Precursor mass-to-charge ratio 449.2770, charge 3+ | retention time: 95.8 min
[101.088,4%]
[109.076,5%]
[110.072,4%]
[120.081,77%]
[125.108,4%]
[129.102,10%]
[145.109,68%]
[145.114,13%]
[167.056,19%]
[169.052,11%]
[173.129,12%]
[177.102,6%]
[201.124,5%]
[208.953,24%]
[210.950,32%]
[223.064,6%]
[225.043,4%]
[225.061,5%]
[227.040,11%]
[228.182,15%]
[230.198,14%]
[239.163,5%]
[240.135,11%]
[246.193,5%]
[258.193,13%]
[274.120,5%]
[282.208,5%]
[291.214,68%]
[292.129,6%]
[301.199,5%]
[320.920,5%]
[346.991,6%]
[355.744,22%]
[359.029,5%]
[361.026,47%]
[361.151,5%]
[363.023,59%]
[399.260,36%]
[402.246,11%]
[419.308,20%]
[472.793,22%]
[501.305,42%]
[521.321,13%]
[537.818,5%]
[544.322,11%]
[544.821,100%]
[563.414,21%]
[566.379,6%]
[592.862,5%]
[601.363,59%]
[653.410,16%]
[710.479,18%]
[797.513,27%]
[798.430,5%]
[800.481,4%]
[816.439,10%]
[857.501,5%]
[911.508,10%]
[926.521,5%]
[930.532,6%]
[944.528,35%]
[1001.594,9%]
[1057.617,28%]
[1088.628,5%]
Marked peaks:
y1 +K[iTRAQ4plex]: 291.214
y2 +K[iTRAQ4plex]: 563.414
y2^2: 282.208
y3 +F: 710.479
y3^2: 355.744
y4 +S: 797.513
y4^2: 399.260
y5^2 +F: 472.793
y6 +G: 1001.594
y6^2: 501.305
y7 +S: 1088.628
y7^2: 544.821
b1 +[iTRAQ4plex]-L: 258.193
b3 +SG: 402.246
a1: 230.198
int. SGF-H2O: 274.120
int. SGF: 292.129
imm F: 120.081
cleaved tag: 145.109
ID: [iTRAQ4plex]-LSGFSFK[iTRAQ4plex]K[iTRAQ4plex] (99%)
Formula: C56[13C]9H104N13[15N]3O14
Precursor error: -2.9 ppm
Explained intensity: 49%
From protein: Myristoylated alanine-rich C-kinase substrate (Marcks, P26645)
Taxon: Mus musculus
Precursor neutral mass: 1344.809 Da
Residues whose order the peaks leave open: none

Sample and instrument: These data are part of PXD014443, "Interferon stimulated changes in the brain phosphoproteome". The analysed material came from Mus musculus. Experimental condition: material: primary astrocytes; extract: singly phosphorylated peptides; fraction: 2. The digesting enzyme was trypsin. These spectra were measured on Q Exactive.